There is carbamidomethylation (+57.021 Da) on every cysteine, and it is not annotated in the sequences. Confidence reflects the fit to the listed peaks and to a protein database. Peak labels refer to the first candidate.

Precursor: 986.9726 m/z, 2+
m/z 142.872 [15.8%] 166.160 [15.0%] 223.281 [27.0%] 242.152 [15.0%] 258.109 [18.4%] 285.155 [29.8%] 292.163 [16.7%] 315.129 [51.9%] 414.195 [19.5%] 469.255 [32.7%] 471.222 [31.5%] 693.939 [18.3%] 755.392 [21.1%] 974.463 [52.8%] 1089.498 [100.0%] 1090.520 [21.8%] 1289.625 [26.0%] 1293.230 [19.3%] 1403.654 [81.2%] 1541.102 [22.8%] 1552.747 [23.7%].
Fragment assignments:
469.255: y3
974.463: y8
1089.498: y9
1289.625: y11
1403.654: y12
285.155: b2
414.195: b3
471.222: b4
258.109: int. QE
315.129: int. QEG
Best hit: [+43.0058]-IQEGVNSLDGYGDIFFR 0.85
Molecular formula: C88H129N23O29
Calculated monoisotopic mass: 1971.9327 Da
Precursor error: -1.0 ppm
Intensity explained: 67%
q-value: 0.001
Protein: Acetyl-CoA/ propionyl-CoA carboxylase, carboxyltransferase subunit (accB, A0A060HG54)
Position in protein: 132-148
Observed mass: 1971.931 Da
Order not shown by the fragments: I1-Q2, S7-L8, G10-I14, F15-R17

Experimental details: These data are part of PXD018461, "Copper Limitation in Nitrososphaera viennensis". organism=Nitrososphaera viennensis EN76. Experimental condition: strain: EN76; material: cells; treatment: copper limitation (TETA chelator); time: 13 days; extract: TRIzol protein extract. Proteins were proteolysed with trypsin. These spectra were measured on Q Exactive Plus. Charge deconvolution was applied to those fragments whose charge was readable.